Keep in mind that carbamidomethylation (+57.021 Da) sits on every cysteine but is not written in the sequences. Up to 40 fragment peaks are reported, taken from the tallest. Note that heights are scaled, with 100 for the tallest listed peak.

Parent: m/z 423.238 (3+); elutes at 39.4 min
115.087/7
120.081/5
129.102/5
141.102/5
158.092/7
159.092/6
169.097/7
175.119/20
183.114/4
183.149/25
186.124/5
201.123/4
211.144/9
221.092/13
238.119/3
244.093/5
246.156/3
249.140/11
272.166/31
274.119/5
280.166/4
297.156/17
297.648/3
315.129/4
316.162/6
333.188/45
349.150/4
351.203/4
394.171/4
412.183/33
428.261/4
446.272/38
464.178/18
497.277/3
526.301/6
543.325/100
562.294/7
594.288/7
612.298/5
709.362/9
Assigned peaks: [(175.12, "y1 +R"), (246.16, "y2 +A"), (333.19, "y3 +S"), (446.27, "y4 +L"), (543.33, "y5 +P"), (272.17, "y5++"), (169.10, "b2 +PA"), (297.16, "b3 +Q"), (412.18, "b4 +D"), (612.30, "b6 +IS"), (158.09, "y1-NH3"), (316.16, "y3-NH3"), (428.26, "y4-H2O"), (526.30, "y5-NH3"), (394.17, "b4-H2O"), (594.29, "b6-H2O"), (141.10, "a2"), (183.11, "internal IS-H2O"), (183.15, "internal LP-CO"), (201.12, "internal IS"), (211.14, "internal LP"), (244.09, "internal QD"), (315.13, "internal AQD")]
Likeliest peptide: PAQDISLPLSAR
How sure: very high
Elemental formula: C55H94N16O18
Bond coverage: 9 of 11
Protein match: Angiomotin (AMOT, Q4VCS5)
Residues: 292-303
Organism: Homo sapiens
Residues the ladder does not order: P1-A2, I5-S6

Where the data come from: Source species: Homo sapiens. Protease: trypsin. Method used for fragmentation: HCD.